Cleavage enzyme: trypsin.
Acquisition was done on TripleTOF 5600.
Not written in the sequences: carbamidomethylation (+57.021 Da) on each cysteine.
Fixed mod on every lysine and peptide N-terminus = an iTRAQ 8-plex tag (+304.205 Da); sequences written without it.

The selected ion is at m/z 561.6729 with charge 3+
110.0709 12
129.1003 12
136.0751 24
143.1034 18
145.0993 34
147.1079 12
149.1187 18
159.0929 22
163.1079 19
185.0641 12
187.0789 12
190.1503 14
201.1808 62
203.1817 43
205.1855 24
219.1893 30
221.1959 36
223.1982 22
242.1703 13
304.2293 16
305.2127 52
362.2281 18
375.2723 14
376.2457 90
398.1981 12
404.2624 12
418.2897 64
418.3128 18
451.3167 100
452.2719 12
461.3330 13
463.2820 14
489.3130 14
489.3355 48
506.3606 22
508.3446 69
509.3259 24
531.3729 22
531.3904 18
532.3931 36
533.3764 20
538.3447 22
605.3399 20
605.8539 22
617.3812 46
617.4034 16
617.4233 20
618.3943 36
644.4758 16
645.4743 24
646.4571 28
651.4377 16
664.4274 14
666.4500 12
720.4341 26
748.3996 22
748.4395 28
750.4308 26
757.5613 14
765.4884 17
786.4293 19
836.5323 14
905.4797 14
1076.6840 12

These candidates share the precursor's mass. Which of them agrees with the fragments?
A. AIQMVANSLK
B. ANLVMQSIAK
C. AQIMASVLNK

Chosen: A (AIQMVANSLK).

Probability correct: 0.99
Explained peaks: 305.2127 cleaved tag; 376.2457 b1; 451.3167 y1; 461.3330 a2; 489.3355 b2; 617.4034 b3; 651.4377 y3; 748.4395 b4; 765.4884 y4; 836.5323 y5